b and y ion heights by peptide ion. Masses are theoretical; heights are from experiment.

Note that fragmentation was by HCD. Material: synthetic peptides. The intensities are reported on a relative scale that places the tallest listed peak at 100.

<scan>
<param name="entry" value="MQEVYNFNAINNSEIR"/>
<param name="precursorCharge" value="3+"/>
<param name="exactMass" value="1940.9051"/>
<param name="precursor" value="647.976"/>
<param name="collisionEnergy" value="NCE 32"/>
<mz>175.12 260.11 288.20 366.69 389.15 417.25 423.23 458.75 488.22 504.28 515.77 618.32 646.32 651.28 732.36 765.32 777.39 841.91 845.45 912.39 916.48 1026.43 1030.53 1097.47 1177.60</mz>
<intensity>35.55 24.40 18.76 3.22 31.98 5.84 2.00 2.80 27.66 10.53 0.47 19.71 2.43 6.11 100.00 12.68 3.99 2.13 35.91 3.32 25.00 0.46 15.04 3.79 3.12</intensity>
<ann>"y1" "b2" "y2" "y6 2+" "b3" "y3" "y7 2+" "y8 2+" "b4" "y4" "y9 2+" "y5" "y11 2+" "b5" "y6" "b6" "y13 2+" "y14 2+" "y7" "b7" "y8" "b8" "y9" "b9" "y10"</ann>
</scan>

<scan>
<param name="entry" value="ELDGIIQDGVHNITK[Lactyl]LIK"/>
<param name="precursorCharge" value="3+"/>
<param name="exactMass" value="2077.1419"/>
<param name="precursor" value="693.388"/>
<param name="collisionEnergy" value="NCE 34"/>
<mz>147.11 243.13 260.20 373.28 415.18 519.82 528.27 573.40 597.86 655.38 674.44 719.41 775.95 787.53 901.57 918.51 1038.63 1137.70 1194.72 1309.75</mz>
<intensity>45.68 22.49 26.98 20.64 15.49 24.80 9.25 16.75 28.81 31.79 12.78 21.46 100.00 19.78 30.30 28.78 63.33 14.09 21.73 43.31</intensity>
<ann>"y1" "b2" "y2" "y3" "b4" "y8 2+" "b5" "y4" "y10 2+" "y11 2+" "y5" "y12 2+" "y13 2+" "y6" "y7" "y16 2+" "y8" "y9" "y10" "y11"</ann>
</scan>

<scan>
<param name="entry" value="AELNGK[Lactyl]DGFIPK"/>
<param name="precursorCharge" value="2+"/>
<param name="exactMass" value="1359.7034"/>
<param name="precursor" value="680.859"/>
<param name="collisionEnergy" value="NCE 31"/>
<mz>147.11 201.09 244.17 314.17 343.18 357.25 428.21 438.74 467.26 485.24 504.32 524.28 561.34 580.82 645.34 676.37 685.35 800.38 857.40 876.48 933.50 1004.47 1047.55 1117.55 1160.63</mz>
<intensity>12.01 66.46 100.00 9.27 0.07 10.40 2.08 0.60 3.04 4.65 1.30 1.49 11.29 2.40 1.34 14.40 1.62 1.16 0.65 5.22 25.10 1.75 21.98 0.13 7.63</intensity>
<ann>"y1" "b2" "y2" "b3" "b6 2+" "y3" "b4" "y7 2+" "y8 2+" "b5" "y4" "y9 2+" "y5" "y10 2+" "y11 2+" "y6" "b6" "b7" "b8" "y7" "y8" "b9" "y9" "b10" "y10"</ann>
</scan>

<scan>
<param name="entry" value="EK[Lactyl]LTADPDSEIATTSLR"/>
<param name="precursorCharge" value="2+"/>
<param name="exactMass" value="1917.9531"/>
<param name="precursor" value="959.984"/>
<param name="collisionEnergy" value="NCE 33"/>
<mz>175.12 288.20 330.17 375.24 443.25 476.28 515.24 577.33 595.31 648.37 761.45 977.53 1029.47 1092.55 1189.61 1304.63 1375.67 1476.72 1589.80</mz>
<intensity>11.17 2.79 29.79 2.84 10.15 4.03 1.77 6.12 1.67 8.87 8.14 21.30 2.97 5.12 100.00 29.83 18.08 23.69 11.11</intensity>
<ann>"y1" "y2" "b2" "y3" "b3" "y4" "b9 2+" "y5" "y11 2+" "y6" "y7" "y9" "b9" "y10" "y11" "y12" "y13" "y14" "y15"</ann>
</scan>